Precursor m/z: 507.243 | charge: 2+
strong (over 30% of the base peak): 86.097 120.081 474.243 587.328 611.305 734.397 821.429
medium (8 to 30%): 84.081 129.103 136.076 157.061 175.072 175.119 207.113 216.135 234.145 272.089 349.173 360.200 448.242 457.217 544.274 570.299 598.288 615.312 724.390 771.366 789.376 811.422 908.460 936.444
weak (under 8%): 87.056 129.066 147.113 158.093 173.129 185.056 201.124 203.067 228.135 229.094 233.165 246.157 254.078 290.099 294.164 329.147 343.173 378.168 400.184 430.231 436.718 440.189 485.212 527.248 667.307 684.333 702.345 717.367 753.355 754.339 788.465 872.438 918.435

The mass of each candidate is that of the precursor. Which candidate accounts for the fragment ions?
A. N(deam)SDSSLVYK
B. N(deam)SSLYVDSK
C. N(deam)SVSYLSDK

B
Number of matched b and y ions: 3 for A, 9 for B and 4 for C.

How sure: 99%
Matched peaks: y1 = 147.113; y2 = 234.145; y3 = 349.173; y4 = 448.242; y5 = 611.305; y6 = 724.390; y7 = 811.422; b2 = 203.067; b3 = 290.099; y1-H2O = 129.103; y2-H2O = 216.135; y4-H2O = 430.231; b2-H2O = 185.056; b3-H2O = 272.089; a2 = 175.072; int YVD = 378.168; immonium K-NH3 = 84.081; immonium L/I = 86.097; immonium Y = 136.076